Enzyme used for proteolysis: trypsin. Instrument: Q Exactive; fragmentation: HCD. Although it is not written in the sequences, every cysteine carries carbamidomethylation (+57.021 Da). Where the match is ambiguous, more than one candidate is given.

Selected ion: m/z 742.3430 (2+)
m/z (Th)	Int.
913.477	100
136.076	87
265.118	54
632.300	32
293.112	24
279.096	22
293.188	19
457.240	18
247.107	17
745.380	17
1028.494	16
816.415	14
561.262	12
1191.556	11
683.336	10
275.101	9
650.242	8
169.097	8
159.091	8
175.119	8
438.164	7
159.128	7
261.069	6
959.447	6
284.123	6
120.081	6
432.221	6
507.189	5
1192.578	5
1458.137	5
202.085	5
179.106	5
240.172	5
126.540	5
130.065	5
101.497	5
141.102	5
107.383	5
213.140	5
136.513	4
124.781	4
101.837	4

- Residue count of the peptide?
  The peptide has 12 residues.

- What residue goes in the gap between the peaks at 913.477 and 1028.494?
  Peak-to-peak difference 115.017; matches aspartate (D), residue mass 115.027.

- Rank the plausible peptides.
  EYYDPAIAEQER - high

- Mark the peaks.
  y1 175.119; y3 432.221; y4 561.262; y5 632.300; y6 745.380; y7 816.415; y8 913.477; y8(2+) 457.240; y9 1028.494; y10 1191.556; b2 293.112; b2-H2O 275.101; b3-H2O 438.164; b5-H2O 650.242; a2 265.118; int PA-CO 141.102; int PA 169.097; int YD 279.096; int DPA 284.123; imm Y 136.076

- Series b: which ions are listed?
  b2.

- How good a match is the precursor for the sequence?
  Calculated m/z: 742.3386; error: +5.9 ppm.

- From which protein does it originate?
  STI1 domain-containing protein (LOC112288661, A0A2K1JVG5), residues 402 to 413.